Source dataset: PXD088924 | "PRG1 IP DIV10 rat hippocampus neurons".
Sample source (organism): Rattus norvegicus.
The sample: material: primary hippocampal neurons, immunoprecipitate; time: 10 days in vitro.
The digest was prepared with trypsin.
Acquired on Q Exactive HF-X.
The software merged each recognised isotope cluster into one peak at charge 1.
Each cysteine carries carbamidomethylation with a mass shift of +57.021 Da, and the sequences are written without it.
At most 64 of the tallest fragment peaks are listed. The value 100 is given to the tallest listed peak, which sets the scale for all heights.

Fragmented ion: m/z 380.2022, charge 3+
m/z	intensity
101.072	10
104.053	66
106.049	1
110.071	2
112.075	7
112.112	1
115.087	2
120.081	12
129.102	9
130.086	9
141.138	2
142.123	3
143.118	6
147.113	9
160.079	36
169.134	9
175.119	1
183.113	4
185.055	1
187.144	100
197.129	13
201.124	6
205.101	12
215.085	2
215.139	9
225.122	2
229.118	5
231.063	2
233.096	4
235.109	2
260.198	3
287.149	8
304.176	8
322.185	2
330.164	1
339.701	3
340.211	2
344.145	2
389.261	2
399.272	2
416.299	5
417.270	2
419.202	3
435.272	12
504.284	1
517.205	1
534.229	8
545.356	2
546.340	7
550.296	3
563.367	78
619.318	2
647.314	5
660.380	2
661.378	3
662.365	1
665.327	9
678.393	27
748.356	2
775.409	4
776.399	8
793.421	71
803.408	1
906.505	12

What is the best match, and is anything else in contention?
MTLDDFRIK
Match probability: 99%

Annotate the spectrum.
104.053	immonium M
120.081	immonium F
129.102	y1-H2O
130.086	y1-NH3
147.113	y1
187.144	int(TL-CO)
197.129	int(TL-H2O)
201.124	int(LD-CO)
205.101	a2
215.085	b2-H2O
215.139	int(TL)
229.118	int(LD)
231.063	int(DD)
233.096	b2
260.198	y2
304.176	int(FR)
330.164	int(TLD)
339.701	y5++
344.145	int(LDD)
399.272	y3-NH3
416.299	y3
419.202	int(DFR)
504.284	y8++
534.229	int(DDFR)
545.356	y4-H2O
546.340	y4-NH3
563.367	y4
660.380	y5-H2O
678.393	y5
775.409	y6-H2O
776.399	y6-NH3
793.421	y6
906.505	y7

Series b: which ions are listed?
b2.

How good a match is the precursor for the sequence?
The calculated m/z equals 380.2024; accordingly, the error equals -0.4 ppm.

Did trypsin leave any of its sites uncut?
1 left uncut: after R7.

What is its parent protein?
Keratin, type I cytoskeletal 9 (KRT9, P35527, Homo sapiens), residues 234 to 242.